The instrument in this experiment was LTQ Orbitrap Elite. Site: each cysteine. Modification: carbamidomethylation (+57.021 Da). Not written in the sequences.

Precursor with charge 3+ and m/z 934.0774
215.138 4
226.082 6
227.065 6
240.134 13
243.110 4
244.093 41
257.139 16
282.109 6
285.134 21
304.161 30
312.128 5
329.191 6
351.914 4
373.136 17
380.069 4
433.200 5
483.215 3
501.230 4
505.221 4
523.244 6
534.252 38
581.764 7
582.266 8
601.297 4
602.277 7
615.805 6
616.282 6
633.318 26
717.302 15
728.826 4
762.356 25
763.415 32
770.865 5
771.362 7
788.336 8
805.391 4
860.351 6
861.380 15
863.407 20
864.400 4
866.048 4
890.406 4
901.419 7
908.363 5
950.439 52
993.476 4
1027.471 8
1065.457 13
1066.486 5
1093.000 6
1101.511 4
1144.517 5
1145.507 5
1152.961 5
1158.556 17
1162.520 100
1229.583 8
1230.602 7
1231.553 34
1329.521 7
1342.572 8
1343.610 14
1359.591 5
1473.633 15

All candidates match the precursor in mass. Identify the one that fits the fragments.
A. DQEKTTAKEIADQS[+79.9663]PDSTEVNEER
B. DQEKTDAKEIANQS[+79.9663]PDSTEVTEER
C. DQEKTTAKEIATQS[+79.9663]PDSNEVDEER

B

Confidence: 0.99
Peak assignments:
- y10, 1162.520
- y8, 950.439
- b2, 244.093
- y4, 534.252
- y11-H3PO4, 1231.553
- y2, 304.161
- y5, 633.318
- y6, 762.356
- y7, 863.407
- b3, 373.136
- b10, 1158.556
- y13-H3PO4, 1473.633
- b6, 717.302
- b12, 1343.610
- y9, 1065.457
- b7, 788.336
- b11, 1229.583
- b9-H2O, 1027.471
- y10^2+i, 582.266
- precursor-H3PO4^3, 901.419
- y10^2, 581.764
- b5, 602.277
- y11, 1329.521
- b14-H3PO4^2+i, 771.362
- b11+i, 1230.602
- y5-NH3, 616.282
- b9^2, 523.244
- b2-NH3, 227.065
- b2-H2O, 226.082
- y10-NH3, 1145.507
- y10-H2O, 1144.517
- b14-H3PO4^2, 770.865
- y12-H3PO4, 1359.591
- y3, 433.200
- internal-NQ, 243.110
- b4, 501.230
- y18-H3PO4^2, 993.476
- y7+i, 864.400
- y20-H3PO4^2, 1101.511
- b4-H2O, 483.215